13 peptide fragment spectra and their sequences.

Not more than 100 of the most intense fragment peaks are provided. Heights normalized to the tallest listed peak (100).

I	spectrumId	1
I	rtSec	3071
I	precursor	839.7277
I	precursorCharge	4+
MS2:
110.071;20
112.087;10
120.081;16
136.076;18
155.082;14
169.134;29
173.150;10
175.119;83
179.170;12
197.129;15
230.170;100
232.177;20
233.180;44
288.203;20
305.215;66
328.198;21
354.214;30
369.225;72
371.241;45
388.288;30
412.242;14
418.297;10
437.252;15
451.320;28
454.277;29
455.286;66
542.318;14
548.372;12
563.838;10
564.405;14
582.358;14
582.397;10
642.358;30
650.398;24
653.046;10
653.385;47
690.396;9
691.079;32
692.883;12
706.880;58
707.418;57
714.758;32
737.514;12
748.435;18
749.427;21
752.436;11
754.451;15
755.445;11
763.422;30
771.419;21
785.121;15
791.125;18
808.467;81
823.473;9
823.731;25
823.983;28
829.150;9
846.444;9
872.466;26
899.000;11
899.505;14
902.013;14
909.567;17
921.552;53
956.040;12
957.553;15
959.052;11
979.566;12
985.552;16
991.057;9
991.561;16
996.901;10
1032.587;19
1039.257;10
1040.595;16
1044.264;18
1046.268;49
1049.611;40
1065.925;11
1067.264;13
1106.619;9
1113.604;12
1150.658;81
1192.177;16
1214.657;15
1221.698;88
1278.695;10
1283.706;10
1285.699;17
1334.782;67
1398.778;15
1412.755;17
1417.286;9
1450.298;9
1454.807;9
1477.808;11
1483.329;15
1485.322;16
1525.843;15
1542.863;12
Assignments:
  175.119 y1 +R
  371.241 y3 +PV
  771.419 y7
  872.466 y8 +T
  985.552 y9 +L
  1113.604 y10 +Q
  1214.657 y11 +T
  1285.699 y12 +A
  1398.778 y13 +L
  737.514 b1 +(tmtpro)-K(tmtpro)
  909.567 b3 +GD
  455.286 b3^2
  542.318 b5^2 +SS
  1283.706 b7 +AE
  642.358 b7^2
  1412.755 b8 +E
  706.880 b8^2
  1525.843 b9 +L
  763.422 b9^2
  979.566 b10^2 +K(tmtpro)
  653.385 b10^3
  691.079 b11^3 +L
  714.758 b12^3 +A
  748.435 b13^3 +T
  791.125 b14^3 +Q
  354.214 y3-NH3
  454.277 y4-CH4SO
  650.398 y6-CH4SO
  707.418 y7-CH4SO
  808.467 y8-CH4SO
  921.552 y9-CH4SO
  1049.611 y10-CH4SO
  1150.658 y11-CH4SO
  1221.698 y12-CH4SO
  1334.782 y13-CH4SO
  823.731 p-CH4SO^4
  112.087 R-NH3 immonium
  305.215 cleaved tag
  823.983 p-CH4SO^4 isotope
Peptide candidates:
  (tmtpro)-K(tmtpro)GDSSAEELK(tmtpro)LATQLTGPVM(ox)PVR (confidence 0.99)
Mass error: -5.5 ppm | Backbone bonds with an ion: 15 of 22 | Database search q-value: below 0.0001 | Species: Homo sapiens | Order not fixed by the main ion series: G2-D3, A6-E7, G17-M20, P21-V22

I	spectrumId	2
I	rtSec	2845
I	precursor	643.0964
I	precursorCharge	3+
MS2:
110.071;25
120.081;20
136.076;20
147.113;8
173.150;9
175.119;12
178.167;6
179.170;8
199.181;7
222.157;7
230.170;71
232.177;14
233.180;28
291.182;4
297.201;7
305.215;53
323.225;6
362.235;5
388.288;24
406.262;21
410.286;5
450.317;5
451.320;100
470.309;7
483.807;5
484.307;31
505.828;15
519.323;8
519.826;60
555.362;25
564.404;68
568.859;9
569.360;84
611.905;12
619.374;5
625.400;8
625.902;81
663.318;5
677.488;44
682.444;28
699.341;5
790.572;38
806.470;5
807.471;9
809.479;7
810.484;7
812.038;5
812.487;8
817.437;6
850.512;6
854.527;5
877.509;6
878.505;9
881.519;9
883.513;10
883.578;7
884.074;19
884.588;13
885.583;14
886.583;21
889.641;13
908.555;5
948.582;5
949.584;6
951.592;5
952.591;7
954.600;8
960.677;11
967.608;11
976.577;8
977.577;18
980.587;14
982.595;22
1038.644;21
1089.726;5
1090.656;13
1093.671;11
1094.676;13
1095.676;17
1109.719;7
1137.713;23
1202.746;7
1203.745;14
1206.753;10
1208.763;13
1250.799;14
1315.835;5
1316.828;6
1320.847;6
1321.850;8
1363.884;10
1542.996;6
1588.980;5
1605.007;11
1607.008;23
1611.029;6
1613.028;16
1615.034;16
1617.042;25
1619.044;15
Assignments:
  451.320 y1 +K(tmtpro)
  564.404 y2 +L
  677.488 y3 +L
  790.572 y4 +L
  889.641 y5 +V
  960.677 y6 +A
  1089.726 y7 +E
  406.262 b1 +(tmtpro)-T
  967.608 b3 +K(tmtpro)E
  484.307 b3^2
  1038.644 b4 +A
  519.826 b4^2
  1137.713 b5 +V
  569.360 b5^2
  1250.799 b6 +L
  625.902 b6^2
  1363.884 b7 +L
  682.444 b7^2
  1109.719 a5
  305.215 cleaved tag
Peptide candidates:
  (tmtpro)-TK(tmtpro)EAVLLLK(tmtpro) (confidence 0.99)
Mass error: -1.3 ppm | Backbone bonds with an ion: 8 of 8 | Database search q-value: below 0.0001 | Species: Homo sapiens | Order not fixed by the main ion series: none

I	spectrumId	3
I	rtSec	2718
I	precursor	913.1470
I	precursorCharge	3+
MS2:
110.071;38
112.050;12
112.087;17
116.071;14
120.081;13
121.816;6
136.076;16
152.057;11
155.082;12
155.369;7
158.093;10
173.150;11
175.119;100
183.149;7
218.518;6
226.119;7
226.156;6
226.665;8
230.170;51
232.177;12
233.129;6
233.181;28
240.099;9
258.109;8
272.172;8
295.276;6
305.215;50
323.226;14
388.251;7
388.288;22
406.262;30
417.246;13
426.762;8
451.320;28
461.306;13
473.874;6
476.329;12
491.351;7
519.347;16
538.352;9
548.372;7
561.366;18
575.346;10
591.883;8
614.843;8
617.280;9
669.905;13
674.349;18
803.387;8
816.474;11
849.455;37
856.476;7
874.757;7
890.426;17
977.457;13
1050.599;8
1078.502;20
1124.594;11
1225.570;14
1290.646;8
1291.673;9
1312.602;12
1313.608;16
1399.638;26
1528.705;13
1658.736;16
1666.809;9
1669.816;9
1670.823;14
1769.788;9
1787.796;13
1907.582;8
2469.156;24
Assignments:
  175.119 y1 +R
  417.246 y3 +LE
  674.349 y5 +QE
  803.387 y6 +E
  890.426 y7 +S
  977.457 y8 +S
  1078.502 y9 +T
  1225.570 y10 +F
  1312.602 y11 +S
  1399.638 y12 +S
  1658.736 y14 +MQ
  406.262 b1 +(tmtpro)-T
  519.347 b2 +I
  476.329 b3^2 +K(tmtpro)
  669.905 b6^2 +QMQ
  158.093 y1-NH3
  491.351 a2
  112.087 R-NH3 immonium
  120.081 F immonium
  305.215 cleaved tag
  1313.608 y11 isotope
Peptide candidates:
  (tmtpro)-TIK(tmtpro)QMQSSFTSSEQELER (confidence 0.99)
Mass error: -2.1 ppm | Backbone bonds with an ion: 14 of 17 | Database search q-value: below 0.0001 | Species: Homo sapiens | Order not fixed by the main ion series: M5-Q6, Q14-E15, L16-E17

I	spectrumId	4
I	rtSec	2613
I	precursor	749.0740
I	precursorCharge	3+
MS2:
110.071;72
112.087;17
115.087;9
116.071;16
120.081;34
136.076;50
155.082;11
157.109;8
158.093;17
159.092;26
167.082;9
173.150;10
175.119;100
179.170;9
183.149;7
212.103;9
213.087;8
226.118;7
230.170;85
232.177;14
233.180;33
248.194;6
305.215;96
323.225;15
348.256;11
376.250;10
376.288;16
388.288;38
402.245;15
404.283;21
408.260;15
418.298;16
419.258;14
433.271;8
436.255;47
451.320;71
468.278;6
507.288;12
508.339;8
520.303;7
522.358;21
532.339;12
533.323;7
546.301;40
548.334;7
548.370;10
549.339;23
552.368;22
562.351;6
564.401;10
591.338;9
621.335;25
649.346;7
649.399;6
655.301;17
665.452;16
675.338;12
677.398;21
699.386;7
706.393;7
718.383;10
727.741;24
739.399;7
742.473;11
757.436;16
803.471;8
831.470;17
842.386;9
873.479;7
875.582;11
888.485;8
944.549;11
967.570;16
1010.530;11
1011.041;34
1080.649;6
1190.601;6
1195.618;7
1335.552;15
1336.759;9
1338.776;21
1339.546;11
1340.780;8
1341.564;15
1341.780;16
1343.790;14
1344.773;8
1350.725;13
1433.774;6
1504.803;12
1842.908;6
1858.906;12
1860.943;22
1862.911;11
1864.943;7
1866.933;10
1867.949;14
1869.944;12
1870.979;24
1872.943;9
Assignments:
  175.119 y1 +R
  402.245 y4 +GLG
  546.301 y6 +GS
  675.338 y7 +E
  436.255 b1 +(tmtpro)-M
  549.339 b2 +L
  677.398 b3 +Q
  157.109 y1-H2O
  158.093 y1-NH3
  1433.774 y11-CH4SO
  831.470 b5-CH4SO
  408.260 a1
  649.399 a3
  727.741 p-CH4SO^3
  112.087 R-NH3 immonium
  159.092 W immonium
  305.215 cleaved tag
Peptide candidates:
  (tmtpro)-MLQAM(ox)GWK(tmtpro)EGSGLGR (confidence 0.99)
Mass error: -0.1 ppm | Backbone bonds with an ion: 7 of 14 | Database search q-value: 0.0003 | Species: Homo sapiens | Order not fixed by the main ion series: A4-K8, G10-S11, G12-G14

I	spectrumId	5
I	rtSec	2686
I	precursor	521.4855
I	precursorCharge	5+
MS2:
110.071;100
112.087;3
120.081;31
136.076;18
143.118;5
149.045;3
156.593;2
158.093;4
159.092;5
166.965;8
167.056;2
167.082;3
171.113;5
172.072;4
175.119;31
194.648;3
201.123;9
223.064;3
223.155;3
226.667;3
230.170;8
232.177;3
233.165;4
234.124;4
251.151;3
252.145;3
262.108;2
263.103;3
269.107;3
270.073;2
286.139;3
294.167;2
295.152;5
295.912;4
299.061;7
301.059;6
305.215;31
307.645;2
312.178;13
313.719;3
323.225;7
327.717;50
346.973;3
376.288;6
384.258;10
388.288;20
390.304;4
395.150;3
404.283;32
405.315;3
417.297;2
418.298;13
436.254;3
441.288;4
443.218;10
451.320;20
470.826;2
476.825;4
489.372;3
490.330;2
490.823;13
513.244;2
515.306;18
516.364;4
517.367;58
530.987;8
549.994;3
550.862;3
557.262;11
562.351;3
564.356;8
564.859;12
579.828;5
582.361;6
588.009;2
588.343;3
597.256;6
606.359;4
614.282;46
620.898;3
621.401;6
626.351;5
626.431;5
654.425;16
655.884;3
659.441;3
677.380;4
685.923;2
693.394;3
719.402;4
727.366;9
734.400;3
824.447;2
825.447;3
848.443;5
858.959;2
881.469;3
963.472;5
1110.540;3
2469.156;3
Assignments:
  175.119 y1 +R
  312.178 y2 +H
  156.593 y2^2
  443.218 y3 +M
  557.262 y4 +N
  614.282 y5 +G
  307.645 y5^2
  727.366 y6 +L
  404.283 b1 +(tmtpro)-V
  517.367 b2 +I
  654.425 b3 +H
  327.717 b3^2
  384.258 b4^2 +L
  515.306 b6^2 +FD
  579.828 b7^2 +E
  530.987 b8^3 +K(tmtpro)
  549.994 b9^3 +G
  588.009 b10^3 +N
  626.351 b11^3 +D
  158.093 y1-NH3
  294.167 y2-H2O
  295.152 y2-NH3
  597.256 y5-NH3
  376.288 a1
  489.372 a2
  626.431 a3
  143.118 int. LG-CO
  171.113 int. LG
  172.072 int. GN
  223.155 int. IH-CO
  251.151 int. IH
  263.103 int. FD
  269.107 int. MH
  286.139 int. DLG
  490.330 int. K(tmtpro)G
  513.244 int. HLFD
  562.351 int. EK(tmtpro)
  677.380 int. DEK(tmtpro)
  719.402 int. K(tmtpro)GND
  734.400 int. DEK(tmtpro)G
  824.447 int. FDEK(tmtpro)
  110.071 H immonium
  112.087 R-NH3 immonium
  120.081 F immonium
  305.215 cleaved tag
  588.343 b10^3 isotope
Peptide candidates:
  (tmtpro)-VIHLFDEK(tmtpro)GNDLGNMHR (confidence 0.99)
Mass error: -0.9 ppm | Backbone bonds with an ion: 15 of 16 | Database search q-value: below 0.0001 | Species: Homo sapiens | Order not fixed by the main ion series: F5-D6

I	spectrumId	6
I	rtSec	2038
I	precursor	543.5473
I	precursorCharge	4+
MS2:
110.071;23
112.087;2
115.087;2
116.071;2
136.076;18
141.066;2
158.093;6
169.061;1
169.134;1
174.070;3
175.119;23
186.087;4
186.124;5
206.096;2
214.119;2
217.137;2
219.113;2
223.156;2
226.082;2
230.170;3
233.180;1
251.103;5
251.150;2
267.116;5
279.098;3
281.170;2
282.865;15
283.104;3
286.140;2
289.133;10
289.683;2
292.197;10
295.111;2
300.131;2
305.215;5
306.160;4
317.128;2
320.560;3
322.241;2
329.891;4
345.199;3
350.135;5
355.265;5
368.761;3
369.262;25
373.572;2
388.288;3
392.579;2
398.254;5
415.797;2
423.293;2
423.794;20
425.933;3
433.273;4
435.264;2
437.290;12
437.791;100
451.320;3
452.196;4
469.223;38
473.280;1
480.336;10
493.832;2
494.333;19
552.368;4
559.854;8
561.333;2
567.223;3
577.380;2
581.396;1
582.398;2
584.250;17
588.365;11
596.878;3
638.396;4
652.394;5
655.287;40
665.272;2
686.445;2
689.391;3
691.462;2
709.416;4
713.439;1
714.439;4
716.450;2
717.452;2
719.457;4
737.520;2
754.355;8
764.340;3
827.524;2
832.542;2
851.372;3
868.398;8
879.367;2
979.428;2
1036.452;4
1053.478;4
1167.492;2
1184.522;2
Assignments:
  175.119 y1 +R
  306.160 y2 +M
  469.223 y3 +Y
  584.250 y4 +D
  655.287 y5 +A
  754.355 y6 +V
  868.398 y7 +N
  1053.478 y9 +GQ
  1184.522 y10 +M
  737.520 b1 +(tmtpro)-K(tmtpro)
  369.262 b1^2
  437.791 b2^2 +H
  292.197 b2^3
  494.333 b3^2 +I
  329.891 b3^3
  559.854 b4^2 +M
  373.572 b4^3
  588.365 b5^2 +G
  392.579 b5^3
  652.394 b6^2 +Q
  435.264 b6^3
  709.416 b7^2 +N
  473.280 b7^3
  158.093 y1-NH3
  289.133 y2-NH3
  452.196 y3-NH3
  567.223 y4-NH3
  851.372 y7-NH3
  979.428 y8-NH3
  1036.452 y9-NH3
  1167.492 y10-NH3
  186.087 int. GQ
  186.124 int. NV-CO
  214.119 int. NV
  223.156 int. HI-CO
  251.103 int. DY-CO
  251.150 int. HI
  267.116 int. YM-CO
  279.098 int. DY
  286.140 int. VAD
  295.111 int. YM
  300.131 int. GQN
  317.128 int. MGQ
  350.135 int. ADY
  110.071 H immonium
  112.087 R-NH3 immonium
  136.076 Y immonium
  305.215 cleaved tag
Peptide candidates:
  (tmtpro)-K(tmtpro)HIMGQNVADYMR (confidence 0.99)
Mass error: -1.6 ppm | Backbone bonds with an ion: 12 of 12 | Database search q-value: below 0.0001 | Species: Homo sapiens | Order not fixed by the main ion series: none

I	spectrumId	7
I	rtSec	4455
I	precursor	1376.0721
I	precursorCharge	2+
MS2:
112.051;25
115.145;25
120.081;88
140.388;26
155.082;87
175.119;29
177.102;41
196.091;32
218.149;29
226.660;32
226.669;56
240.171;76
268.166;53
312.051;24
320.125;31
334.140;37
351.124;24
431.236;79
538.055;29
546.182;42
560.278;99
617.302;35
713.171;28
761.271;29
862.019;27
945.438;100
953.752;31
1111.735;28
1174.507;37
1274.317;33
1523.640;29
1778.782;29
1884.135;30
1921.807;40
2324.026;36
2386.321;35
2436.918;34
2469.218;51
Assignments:
  175.119 y1 +R
  431.236 y4 +GQA
  560.278 y5 +E
  945.438 y9
  1174.507 y12 +GGD
  1523.640 y15 +DSF
  334.140 b3 +(ac)-SGF
  546.182 b5-H2O
  268.166 int. PGI
  320.125 int. GFD
  120.081 F immonium
Peptide candidates:
  (ac)-SGFDDPGIFYSDSFGGDAQADEGQAR (confidence 0.90)
Mass error: -2.6 ppm | Backbone bonds with an ion: 7 of 25 | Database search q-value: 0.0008 | Species: Homo sapiens | Order not fixed by the main ion series: S1-F3, D4-S11, D12-F14, G15-D17, A18-D21, G23-A25

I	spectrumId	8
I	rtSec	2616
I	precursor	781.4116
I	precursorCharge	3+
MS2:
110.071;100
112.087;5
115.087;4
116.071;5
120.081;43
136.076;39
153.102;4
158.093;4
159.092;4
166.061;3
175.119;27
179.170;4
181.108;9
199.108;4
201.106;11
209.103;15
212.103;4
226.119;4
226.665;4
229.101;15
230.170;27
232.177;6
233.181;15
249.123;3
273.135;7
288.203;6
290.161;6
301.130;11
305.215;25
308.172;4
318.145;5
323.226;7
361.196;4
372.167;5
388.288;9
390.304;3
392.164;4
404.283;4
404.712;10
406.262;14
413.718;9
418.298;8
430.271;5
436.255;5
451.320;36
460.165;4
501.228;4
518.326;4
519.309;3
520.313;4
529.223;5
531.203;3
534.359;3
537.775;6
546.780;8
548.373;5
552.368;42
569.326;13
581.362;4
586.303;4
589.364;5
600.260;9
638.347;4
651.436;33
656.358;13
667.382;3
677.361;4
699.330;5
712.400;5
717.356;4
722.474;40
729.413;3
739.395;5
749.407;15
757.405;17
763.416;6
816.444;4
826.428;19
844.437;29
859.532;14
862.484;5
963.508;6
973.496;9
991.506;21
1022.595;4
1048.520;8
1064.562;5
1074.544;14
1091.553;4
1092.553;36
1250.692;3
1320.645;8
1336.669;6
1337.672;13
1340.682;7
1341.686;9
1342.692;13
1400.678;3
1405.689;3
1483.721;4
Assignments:
  451.320 y1 +K(tmtpro)
  552.368 y2 +T
  651.436 y3 +V
  722.474 y4 +A
  859.532 y5 +H
  430.271 y5^2
  1022.595 y6 +Y
  1250.692 y8 +PM
  406.262 b1 +(tmtpro)-T
  569.326 b2 +Y
  656.358 b3 +S
  757.405 b4 +T
  844.437 b5 +S
  991.506 b6 +F
  1092.553 b7 +T
  1320.645 b9 +PM
  1483.721 b10 +Y
  534.359 y2-H2O
  638.347 b3-H2O
  739.395 b4-H2O
  826.428 b5-H2O
  973.496 b6-H2O
  1074.544 b7-H2O
  729.413 a4
  816.444 a5
  963.508 a6
  1064.562 a7
  181.108 int. HA-CO
  199.108 int. TP
  201.106 int. PM-CO
  209.103 int. HA
  229.101 int. PM
  249.123 int. FT
  273.135 int. YH-CO
  301.130 int. YH
  308.172 int. HAV
  372.167 int. YHA
  392.164 int. PMY
  529.223 int. PMYH
  600.260 int. PMYHA
  699.330 int. PMYHAV
  110.071 H immonium
  120.081 F immonium
  136.076 Y immonium
  305.215 cleaved tag
Peptide candidates:
  (tmtpro)-TYSTSFTPMYHAVTK(tmtpro) (confidence 0.99)
Mass error: -6.1 ppm | Backbone bonds with an ion: 13 of 14 | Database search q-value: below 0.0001 | Species: Homo sapiens | Order not fixed by the main ion series: P8-M9

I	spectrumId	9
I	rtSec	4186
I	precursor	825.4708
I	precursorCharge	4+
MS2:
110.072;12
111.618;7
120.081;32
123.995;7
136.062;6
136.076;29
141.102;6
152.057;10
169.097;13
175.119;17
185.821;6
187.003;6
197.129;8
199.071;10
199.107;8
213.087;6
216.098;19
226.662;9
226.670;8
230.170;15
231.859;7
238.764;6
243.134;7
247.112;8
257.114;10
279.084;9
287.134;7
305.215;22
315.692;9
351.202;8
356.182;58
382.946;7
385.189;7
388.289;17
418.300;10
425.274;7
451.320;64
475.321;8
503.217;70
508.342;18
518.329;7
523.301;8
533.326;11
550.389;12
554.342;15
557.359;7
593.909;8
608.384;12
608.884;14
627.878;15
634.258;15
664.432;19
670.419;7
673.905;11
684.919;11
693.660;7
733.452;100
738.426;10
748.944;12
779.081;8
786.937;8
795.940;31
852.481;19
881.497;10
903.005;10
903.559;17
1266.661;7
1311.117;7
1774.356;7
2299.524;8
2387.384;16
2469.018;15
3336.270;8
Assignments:
  451.320 y1 +K(tmtpro)
  550.389 y2 +V
  664.432 y3 +N
  608.384 b5^2
  673.905 b6^2 +M
  738.426 b7^2 +E
  795.940 b8^2 +D
  852.481 b9^2 +L
  903.005 b10^2 +T
  786.937 b8-H2O^2
  136.076 Y immonium
  305.215 cleaved tag
  608.884 b5^2 isotope
Peptide candidates:
  (tmtpro)-K(tmtpro)YTLTMEDLTPALSEYGINVK(tmtpro) (confidence 0.90)
Mass error: +5.7 ppm | Backbone bonds with an ion: 9 of 20 | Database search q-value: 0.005 | Species: Homo sapiens | Order not fixed by the main ion series: K1-T5, P11-I18

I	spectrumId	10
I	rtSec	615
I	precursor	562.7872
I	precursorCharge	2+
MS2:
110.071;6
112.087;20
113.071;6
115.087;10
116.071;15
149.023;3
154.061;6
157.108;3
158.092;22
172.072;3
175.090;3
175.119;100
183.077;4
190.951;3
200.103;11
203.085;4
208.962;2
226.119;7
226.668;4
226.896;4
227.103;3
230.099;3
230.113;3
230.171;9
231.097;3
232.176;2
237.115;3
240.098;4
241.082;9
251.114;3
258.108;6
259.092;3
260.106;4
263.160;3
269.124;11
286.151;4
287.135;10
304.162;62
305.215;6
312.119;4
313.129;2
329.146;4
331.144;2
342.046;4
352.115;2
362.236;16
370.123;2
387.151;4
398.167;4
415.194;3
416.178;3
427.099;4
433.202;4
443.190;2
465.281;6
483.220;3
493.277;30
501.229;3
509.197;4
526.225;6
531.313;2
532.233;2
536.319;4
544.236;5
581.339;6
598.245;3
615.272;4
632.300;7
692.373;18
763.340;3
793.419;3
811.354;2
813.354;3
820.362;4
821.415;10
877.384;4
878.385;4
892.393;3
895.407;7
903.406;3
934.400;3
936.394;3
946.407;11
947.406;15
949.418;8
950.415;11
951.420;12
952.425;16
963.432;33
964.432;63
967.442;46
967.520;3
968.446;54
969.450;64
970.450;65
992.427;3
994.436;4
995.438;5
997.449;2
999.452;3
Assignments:
  175.119 y1 +R
  304.162 y2 +E
  433.202 y3 +E
  632.300 y5 +AQ
  763.340 y6 +M
  362.236 b1 +(tmtpro)-G
  493.277 b2 +M
  692.373 b4 +AQ
  821.415 b5 +E
  157.108 y1-H2O
  158.092 y1-NH3
  286.151 y2-H2O
  287.135 y2-NH3
  415.194 y3-H2O
  416.178 y3-NH3
  544.236 y4-NH3
  615.272 y5-NH3
  465.281 a2
  536.319 a3
  793.419 a5
  329.146 int. AQE
  331.144 int. MAQ
  387.151 int. QEE
  112.087 R-NH3 immonium
  305.215 cleaved tag
Peptide candidates:
  (tmtpro)-GMAQEER (confidence 0.99)
Mass error: -1.6 ppm | Backbone bonds with an ion: 5 of 6 | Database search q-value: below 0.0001 | Species: Homo sapiens | Order not fixed by the main ion series: A3-Q4

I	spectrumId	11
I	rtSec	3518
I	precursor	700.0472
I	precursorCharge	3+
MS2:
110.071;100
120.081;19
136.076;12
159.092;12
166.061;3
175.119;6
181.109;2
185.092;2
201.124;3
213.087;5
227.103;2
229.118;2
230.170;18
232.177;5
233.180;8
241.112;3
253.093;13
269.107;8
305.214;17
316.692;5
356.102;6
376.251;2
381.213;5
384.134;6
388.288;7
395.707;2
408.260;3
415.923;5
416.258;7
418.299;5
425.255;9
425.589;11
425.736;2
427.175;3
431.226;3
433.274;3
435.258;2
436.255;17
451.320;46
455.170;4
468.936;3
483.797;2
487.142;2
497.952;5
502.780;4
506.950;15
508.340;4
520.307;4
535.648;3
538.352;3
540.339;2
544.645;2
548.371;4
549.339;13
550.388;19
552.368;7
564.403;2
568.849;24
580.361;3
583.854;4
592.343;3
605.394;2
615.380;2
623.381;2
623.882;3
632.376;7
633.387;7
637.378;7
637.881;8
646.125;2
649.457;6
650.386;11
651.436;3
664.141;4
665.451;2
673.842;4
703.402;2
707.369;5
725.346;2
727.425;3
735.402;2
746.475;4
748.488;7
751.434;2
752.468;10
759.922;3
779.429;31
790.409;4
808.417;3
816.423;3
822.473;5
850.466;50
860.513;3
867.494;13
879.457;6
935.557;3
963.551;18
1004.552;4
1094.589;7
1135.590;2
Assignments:
  451.320 y1 +K(tmtpro)
  550.388 y2 +V
  649.457 y3 +V
  752.468 y4 +C
  867.494 y5 +D
  1004.552 y6 +H
  502.780 y6^2
  1135.590 y7 +M
  436.255 b1 +(tmtpro)-M
  549.339 b2 +L
  650.386 b3 +T
  779.429 b4 +E
  850.466 b5 +A
  963.551 b6 +I
  1094.589 b7 +M
  673.842 b9^2 +HD
  725.346 b10^2 +C
  425.736 y5-NH3^2
  632.376 b3-H2O
  408.260 a1
  751.434 a4
  822.473 a5
  935.557 a6
  241.112 int. MH-CO
  253.093 int. HD
  269.107 int. MH
  356.102 int. HDC
  384.134 int. MHD
  455.170 int. HDCV
  487.142 int. MHDC
  110.071 H immonium
  305.214 cleaved tag
Peptide candidates:
  (tmtpro)-MLTEAIMHDCVVK(tmtpro) (confidence 0.99)
Mass error: -4.0 ppm | Backbone bonds with an ion: 12 of 12 | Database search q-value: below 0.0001 | Order not fixed by the main ion series: none

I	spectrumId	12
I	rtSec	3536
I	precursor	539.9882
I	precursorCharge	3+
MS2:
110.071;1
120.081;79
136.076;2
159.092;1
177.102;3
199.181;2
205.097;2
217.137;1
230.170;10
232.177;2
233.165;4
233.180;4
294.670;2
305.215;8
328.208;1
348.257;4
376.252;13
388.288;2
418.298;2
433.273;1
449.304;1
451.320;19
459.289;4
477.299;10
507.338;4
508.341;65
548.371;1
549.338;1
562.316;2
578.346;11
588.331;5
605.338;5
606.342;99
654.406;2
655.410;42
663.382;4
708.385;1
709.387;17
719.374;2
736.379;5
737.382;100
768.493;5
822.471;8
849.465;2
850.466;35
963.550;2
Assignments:
  451.320 y1 +K(tmtpro)
  508.341 y2 +G
  655.410 y3 +F
  328.208 y3^2
  768.493 y4 +I
  376.252 b1 +(tmtpro)-A
  477.299 b2 +T
  606.342 b3 +E
  737.382 b4 +M
  850.466 b5 +L
  963.550 b6 +I
  459.289 b2-H2O
  588.331 b3-H2O
  719.374 b4-H2O
  348.257 a1
  449.304 a2
  578.346 a3
  709.387 a4
  822.471 a5
  177.102 int. FG-CO
  205.097 int. FG
  120.081 F immonium
  305.215 cleaved tag
Peptide candidates:
  (tmtpro)-ATEMLIFGK(tmtpro) (confidence 0.99)
Mass error: -1.8 ppm | Backbone bonds with an ion: 8 of 8 | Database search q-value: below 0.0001 | Species: Homo sapiens | Order not fixed by the main ion series: none

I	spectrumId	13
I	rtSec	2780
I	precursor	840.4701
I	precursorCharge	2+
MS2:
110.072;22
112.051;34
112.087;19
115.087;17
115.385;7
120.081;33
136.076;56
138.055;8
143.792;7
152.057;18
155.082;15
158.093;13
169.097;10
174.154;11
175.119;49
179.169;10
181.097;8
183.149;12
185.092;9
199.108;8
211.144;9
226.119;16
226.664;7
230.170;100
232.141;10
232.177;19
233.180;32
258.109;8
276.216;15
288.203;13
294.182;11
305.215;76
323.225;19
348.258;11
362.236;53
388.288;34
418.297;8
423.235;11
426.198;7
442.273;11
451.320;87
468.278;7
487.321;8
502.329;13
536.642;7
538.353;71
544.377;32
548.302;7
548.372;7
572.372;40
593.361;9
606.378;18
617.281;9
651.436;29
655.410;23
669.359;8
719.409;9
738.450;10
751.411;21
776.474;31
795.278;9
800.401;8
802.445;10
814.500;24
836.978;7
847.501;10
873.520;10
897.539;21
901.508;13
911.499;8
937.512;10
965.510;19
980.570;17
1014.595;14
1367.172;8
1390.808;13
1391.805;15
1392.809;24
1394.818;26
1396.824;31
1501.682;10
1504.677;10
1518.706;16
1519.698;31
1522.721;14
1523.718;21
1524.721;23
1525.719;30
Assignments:
  451.320 y1 +K(tmtpro)
  538.353 y2 +S
  651.436 y3 +I
  814.500 y4 +Y
  362.236 b1 +(tmtpro)-G
  572.372 b3 +PL
  719.409 b4 +M(ox)
  897.539 y5-CH4SO
  655.410 b4-CH4SO
  802.445 b5-CH4SO
  965.510 b6-CH4SO
  544.377 a3
  136.076 Y immonium
  305.215 cleaved tag
Peptide candidates:
  (tmtpro)-GPLM(ox)M(ox)YISK(tmtpro) (confidence 0.99)
Mass error: -1.6 ppm | Backbone bonds with an ion: 7 of 8 | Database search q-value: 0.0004 | Species: Homo sapiens | Order not fixed by the main ion series: P2-L3

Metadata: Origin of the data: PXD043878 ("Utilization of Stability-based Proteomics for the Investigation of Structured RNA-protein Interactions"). The sample material stems from Homo sapiens. The sample: strain: LNCaP; material: nuclear lysate. Digestion protease: trypsin. Instrument: Orbitrap Exploris 480, HCD.